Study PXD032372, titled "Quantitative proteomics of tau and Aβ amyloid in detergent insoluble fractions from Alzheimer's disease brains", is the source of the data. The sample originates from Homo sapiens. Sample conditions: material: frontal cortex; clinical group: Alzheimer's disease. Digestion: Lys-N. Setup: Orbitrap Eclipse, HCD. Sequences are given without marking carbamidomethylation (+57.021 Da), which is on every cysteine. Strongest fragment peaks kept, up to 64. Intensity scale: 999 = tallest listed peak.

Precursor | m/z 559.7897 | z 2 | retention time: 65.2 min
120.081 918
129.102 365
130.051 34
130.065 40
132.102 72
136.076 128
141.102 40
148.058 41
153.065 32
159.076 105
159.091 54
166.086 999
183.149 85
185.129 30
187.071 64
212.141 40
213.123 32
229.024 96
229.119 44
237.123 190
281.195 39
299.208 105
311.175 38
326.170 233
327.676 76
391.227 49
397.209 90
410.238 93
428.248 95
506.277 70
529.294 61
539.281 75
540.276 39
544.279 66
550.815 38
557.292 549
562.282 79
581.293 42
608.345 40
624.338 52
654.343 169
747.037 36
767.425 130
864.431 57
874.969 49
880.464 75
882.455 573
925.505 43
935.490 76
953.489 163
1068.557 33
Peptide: KAVEEPLN[Deamidated]AF
P(correct): 0.99
Modified residues: deamidation on N8
Precursor mass error: -0.6 ppm
Bonds covered: 7 of 9
Protein match: Leukocyte surface antigen CD47 (CD47, Q08722)
Residues: 304-313
Species: Homo sapiens
Stretches of unproven order: K1-V3
Assigned peaks:
166.086,y1
237.123,y2
562.282,y5
299.208,b3
428.248,b4
557.292,b5
654.343,b6
327.676,b6 2+
767.425,b7
882.455,b8
953.489,b9
281.195,b3-H2O
410.238,b4-H2O
539.281,b5-H2O
935.490,b9-H2O
529.294,a5
159.076,internal N[Deamidated]A-CO
187.071,internal N[Deamidated]A
229.119,internal VE
326.170,internal PLN[Deamidated]
397.209,internal PLN[Deamidated]A
120.081,Imm-F